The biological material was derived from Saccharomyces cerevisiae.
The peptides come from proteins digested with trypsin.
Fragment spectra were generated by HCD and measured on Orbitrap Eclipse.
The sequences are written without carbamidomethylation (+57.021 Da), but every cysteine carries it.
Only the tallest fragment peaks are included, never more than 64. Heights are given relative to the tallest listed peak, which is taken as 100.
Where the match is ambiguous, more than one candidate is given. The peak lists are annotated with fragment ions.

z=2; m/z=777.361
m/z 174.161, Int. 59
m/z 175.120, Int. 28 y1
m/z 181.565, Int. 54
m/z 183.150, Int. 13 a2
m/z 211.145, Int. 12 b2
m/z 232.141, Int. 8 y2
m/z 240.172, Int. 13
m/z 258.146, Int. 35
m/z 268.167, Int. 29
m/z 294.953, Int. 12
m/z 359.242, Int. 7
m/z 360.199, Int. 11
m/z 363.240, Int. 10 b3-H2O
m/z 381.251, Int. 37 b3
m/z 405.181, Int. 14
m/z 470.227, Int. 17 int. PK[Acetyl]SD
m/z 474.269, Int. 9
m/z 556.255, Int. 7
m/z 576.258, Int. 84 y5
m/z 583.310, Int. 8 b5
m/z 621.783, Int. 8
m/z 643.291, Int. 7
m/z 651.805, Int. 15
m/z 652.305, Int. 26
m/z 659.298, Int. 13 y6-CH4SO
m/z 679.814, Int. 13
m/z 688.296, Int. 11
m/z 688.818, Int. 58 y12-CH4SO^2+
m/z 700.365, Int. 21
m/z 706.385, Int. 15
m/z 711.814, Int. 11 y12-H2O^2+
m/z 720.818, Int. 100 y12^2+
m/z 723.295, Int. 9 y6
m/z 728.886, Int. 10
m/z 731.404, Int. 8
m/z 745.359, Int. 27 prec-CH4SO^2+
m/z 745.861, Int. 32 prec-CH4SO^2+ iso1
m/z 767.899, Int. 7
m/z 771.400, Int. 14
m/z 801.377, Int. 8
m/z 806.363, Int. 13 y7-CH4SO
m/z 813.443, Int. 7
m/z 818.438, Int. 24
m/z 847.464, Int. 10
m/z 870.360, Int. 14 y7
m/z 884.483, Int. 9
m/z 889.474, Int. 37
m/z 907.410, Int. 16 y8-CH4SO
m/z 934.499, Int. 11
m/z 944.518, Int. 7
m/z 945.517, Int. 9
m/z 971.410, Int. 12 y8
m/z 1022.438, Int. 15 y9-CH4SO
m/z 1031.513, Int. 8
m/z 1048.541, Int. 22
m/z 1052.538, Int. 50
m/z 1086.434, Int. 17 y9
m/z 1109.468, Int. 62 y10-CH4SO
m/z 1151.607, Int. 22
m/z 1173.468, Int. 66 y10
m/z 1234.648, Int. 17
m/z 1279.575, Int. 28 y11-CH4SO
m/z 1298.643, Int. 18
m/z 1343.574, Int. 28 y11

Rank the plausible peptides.
  LPK[Acetyl]SDTFM[Oxidation]PCSGR	near certain

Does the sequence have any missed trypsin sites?
None present.

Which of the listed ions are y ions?
y1, y2, y5, y6, y7, y8, y9, y10, y11 and y12.

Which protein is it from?
Transcriptional regulatory protein SIN3 (SIN3, P22579), residues 758 to 770.